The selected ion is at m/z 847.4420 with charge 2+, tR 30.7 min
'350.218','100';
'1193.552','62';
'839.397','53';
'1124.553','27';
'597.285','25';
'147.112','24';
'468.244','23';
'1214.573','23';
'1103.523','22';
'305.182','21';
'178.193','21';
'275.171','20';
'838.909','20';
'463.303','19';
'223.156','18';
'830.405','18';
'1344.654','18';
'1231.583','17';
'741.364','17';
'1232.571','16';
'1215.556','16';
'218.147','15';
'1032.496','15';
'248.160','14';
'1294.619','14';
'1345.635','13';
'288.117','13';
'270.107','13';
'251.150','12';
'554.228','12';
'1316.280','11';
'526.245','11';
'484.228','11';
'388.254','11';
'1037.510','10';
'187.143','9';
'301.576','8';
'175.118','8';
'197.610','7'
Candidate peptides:
1. IVHIQAGQC[Carbamidomethyl]GNQIGAK | 0.50
2. IVHLQAGQC[Carbamidomethyl]GNQIGAK | 0.50
Ions assigned (top candidate):
147.112 y1
218.147 y2
275.171 y3
350.218 b3
388.254 y4
463.303 b4
741.364 y14++
1032.496 y10
1103.523 y11
1231.583 y12
1344.654 y13

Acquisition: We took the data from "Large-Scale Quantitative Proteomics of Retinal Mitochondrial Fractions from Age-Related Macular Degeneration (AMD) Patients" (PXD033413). The sample originates from Homo sapiens. Recorded for this sample: material: retinal pigment epithelium, organelle-enriched fraction; clinical group: early AMD (Minnesota Grading System stage 2). Digestion enzyme: trypsin. For these measurements the instrument was Orbitrap Fusion Lumos.